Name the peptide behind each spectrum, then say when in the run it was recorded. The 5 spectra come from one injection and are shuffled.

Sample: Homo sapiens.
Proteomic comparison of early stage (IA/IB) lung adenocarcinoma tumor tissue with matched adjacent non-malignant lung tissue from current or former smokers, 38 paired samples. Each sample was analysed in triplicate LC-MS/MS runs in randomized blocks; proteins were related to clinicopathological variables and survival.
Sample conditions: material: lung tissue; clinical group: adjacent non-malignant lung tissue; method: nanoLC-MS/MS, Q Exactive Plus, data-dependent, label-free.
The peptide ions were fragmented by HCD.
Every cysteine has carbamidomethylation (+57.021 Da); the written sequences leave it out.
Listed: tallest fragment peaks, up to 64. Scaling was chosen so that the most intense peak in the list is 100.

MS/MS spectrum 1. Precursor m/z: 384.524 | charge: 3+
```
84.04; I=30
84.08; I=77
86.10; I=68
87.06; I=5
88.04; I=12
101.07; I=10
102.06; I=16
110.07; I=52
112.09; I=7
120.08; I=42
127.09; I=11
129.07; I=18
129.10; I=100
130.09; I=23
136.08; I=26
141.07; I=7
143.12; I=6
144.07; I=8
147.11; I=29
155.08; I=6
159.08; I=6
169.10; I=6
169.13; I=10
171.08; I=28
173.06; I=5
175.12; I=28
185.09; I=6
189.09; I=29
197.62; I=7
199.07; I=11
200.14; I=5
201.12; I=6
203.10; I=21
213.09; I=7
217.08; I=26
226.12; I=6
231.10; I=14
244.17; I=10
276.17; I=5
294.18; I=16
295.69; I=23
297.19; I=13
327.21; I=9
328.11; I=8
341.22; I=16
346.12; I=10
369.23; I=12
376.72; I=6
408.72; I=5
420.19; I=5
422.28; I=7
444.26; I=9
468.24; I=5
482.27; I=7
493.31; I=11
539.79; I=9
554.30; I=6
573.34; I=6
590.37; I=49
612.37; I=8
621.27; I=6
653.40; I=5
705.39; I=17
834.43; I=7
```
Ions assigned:
mz,ion
129.10,y1-H2O
84.08,Imm-K-NH3
590.37,y5
120.08,Imm-F
84.04,Imm-E-H2O
189.09,a2
147.11,y1
217.08,b2
295.69,y5²⁺
130.09,y1-NH3
705.39,y6
102.06,Imm-E
294.18,y2
297.19,int. PAK
88.04,Imm-D
199.07,b2-H2O
493.31,y4
346.12,int. DTE
444.26,int. PAKF
328.11,int. DTE-H2O
422.28,y3
834.43,y7
573.34,y5-NH3
468.24,y8²⁺
408.72,y7-H2O²⁺
276.17,y2-H2O
Likeliest peptide: TDTEDPAKFK
Confidence in the match: 99%
RT: 30.9 min

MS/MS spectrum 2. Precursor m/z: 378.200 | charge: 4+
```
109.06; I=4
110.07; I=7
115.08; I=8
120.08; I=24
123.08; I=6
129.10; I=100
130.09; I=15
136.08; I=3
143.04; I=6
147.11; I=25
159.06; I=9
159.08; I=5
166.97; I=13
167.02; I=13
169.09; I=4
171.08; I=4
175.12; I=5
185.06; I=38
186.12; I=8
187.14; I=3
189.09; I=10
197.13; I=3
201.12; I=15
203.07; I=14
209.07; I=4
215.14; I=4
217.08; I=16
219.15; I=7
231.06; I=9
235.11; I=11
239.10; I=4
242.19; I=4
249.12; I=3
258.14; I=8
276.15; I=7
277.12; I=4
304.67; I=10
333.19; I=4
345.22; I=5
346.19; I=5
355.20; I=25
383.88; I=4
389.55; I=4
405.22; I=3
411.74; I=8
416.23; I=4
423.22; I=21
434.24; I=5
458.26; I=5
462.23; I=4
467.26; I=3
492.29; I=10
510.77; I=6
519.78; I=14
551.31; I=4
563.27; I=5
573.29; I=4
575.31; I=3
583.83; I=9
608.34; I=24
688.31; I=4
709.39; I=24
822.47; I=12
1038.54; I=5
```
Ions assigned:
mz,ion
129.10,y1-H2O
355.20,y6²⁺
147.11,y1
608.34,y5
709.39,y6
120.08,Imm-F
423.22,y3
217.08,int. SE
130.09,y1-NH3
203.07,a2
519.78,y9²⁺
822.47,y7
304.67,y5²⁺
189.09,int. SE-CO
231.06,b2
583.83,y10²⁺
186.12,int. GK
258.14,y2-H2O
411.74,y7²⁺
276.15,y2
510.77,y9-H2O²⁺
458.26,int. LKSE
346.19,y6-H2O²⁺
1038.54,y9
434.24,int. TGKF
159.08,int. TG
462.23,int. GKFE
551.31,y4
242.19,int. LK
688.31,b6
215.14,int. LT
277.12,int. FE
389.55,y10³⁺
249.12,int. FE-CO
187.14,int. LT-CO
467.26,y8-H2O²⁺
197.13,int. LT-H2O
405.22,y3-H2O
575.31,y10-NH3²⁺
Likeliest peptide: DDLKSELTGKFEK
Confidence in the match: 99%
RT: 57.6 min

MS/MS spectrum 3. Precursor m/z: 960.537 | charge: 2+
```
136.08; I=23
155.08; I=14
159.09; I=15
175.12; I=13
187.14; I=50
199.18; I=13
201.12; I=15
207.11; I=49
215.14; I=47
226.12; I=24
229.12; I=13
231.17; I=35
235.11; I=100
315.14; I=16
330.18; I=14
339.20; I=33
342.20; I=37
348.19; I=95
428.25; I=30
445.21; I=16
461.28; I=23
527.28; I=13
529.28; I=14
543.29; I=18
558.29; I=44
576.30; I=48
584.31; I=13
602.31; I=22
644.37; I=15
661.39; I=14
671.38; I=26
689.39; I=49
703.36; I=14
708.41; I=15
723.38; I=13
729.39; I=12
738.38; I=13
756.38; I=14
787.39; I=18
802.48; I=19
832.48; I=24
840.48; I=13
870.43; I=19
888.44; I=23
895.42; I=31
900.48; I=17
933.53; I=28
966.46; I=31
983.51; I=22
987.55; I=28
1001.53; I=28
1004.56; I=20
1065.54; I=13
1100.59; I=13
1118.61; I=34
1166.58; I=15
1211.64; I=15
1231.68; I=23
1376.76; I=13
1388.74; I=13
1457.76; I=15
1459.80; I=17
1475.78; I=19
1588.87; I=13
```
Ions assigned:
mz,ion
235.11,b2
348.19,b3
187.14,int. LT-CO
207.11,a2
689.39,b6
576.30,b5
215.14,int. LT
558.29,b5-H2O
342.20,int. LLD
231.17,y2
1118.61,y11
933.53,y9
987.55,b9
671.38,b6-H2O
832.48,y8
461.28,b4
1231.68,y12
1004.56,y10
1475.78,b14
802.48,b7
1459.80,y14
201.12,int. SL
1457.76,b14-H2O
661.39,a6
330.18,b3-H2O
1588.87,b15
1100.59,y11-H2O
229.12,int. LD
738.38,b14²⁺
1388.74,b13
729.39,b14-H2O²⁺
Likeliest peptide: SFLLDLLNATGKDSLTLV
Confidence in the match: 99%
RT: 113.6 min

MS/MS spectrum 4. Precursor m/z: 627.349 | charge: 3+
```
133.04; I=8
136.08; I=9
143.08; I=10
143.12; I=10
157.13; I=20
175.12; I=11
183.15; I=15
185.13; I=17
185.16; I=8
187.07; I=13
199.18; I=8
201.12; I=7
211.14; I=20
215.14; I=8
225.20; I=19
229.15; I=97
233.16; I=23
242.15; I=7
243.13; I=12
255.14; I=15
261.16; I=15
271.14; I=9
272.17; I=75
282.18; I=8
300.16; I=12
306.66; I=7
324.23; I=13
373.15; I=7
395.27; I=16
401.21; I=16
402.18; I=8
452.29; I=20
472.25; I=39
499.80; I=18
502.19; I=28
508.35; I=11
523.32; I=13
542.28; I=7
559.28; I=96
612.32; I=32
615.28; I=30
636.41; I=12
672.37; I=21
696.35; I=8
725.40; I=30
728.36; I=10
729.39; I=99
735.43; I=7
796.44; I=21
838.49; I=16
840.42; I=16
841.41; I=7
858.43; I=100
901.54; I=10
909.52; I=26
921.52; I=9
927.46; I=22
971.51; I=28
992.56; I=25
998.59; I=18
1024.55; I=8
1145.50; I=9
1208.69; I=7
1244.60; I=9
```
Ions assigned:
mz,ion
858.43,y8
729.39,y7
559.28,y5
272.17,y2
472.25,y4
612.32,int. PLLQC
725.40,int. PLLQCL
971.51,y9
909.52,b8
796.44,b7
672.37,y6
211.14,int. PL
157.13,a2
452.29,int. PLLQ
185.13,b2
401.21,y3
840.42,y8-H2O
395.27,b4
255.14,y2-NH3
183.15,int. PL-CO
324.23,int. PLL
187.07,int. EG
243.13,int. IE
300.16,int. IEG
636.41,b6
508.35,b5
175.12,y1
271.14,y5-H2O²⁺
215.14,int. IE-CO
133.04,Imm-C(cam)
282.18,b3
402.18,int. LQC
841.41,y8-NH3
201.12,int. LS
242.15,int. LQ
Likeliest peptide: LAPLLQCLIEGLSAEPR
Confidence in the match: 99%
RT: 113.6 min

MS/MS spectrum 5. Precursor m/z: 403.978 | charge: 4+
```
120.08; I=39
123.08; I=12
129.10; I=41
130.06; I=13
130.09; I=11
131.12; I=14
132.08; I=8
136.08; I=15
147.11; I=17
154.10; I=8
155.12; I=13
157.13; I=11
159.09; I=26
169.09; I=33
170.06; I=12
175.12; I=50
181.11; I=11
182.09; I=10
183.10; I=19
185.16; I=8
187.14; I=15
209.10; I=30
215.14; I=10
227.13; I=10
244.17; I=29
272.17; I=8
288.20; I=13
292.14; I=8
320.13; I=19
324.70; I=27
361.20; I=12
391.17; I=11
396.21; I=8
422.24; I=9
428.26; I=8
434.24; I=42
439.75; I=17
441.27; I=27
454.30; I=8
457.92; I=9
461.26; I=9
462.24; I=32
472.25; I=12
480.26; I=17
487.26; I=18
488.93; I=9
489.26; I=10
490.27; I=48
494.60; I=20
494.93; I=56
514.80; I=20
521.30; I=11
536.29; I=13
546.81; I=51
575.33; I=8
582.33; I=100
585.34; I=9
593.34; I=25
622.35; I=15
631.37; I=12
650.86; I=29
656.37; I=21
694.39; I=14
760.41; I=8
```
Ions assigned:
mz,ion
582.33,y10²⁺
546.81,y9²⁺
175.12,y1
490.27,y8²⁺
434.24,y11³⁺
120.08,Imm-F
650.86,y11²⁺
324.70,y5²⁺
439.75,y7²⁺
631.37,y5-NH3
457.92,y12³⁺
461.26,y3-NH3
760.41,y6-NH3
Likeliest peptide: LQAHALTTEGIFRR
Confidence in the match: 99%
RT: 54.3 min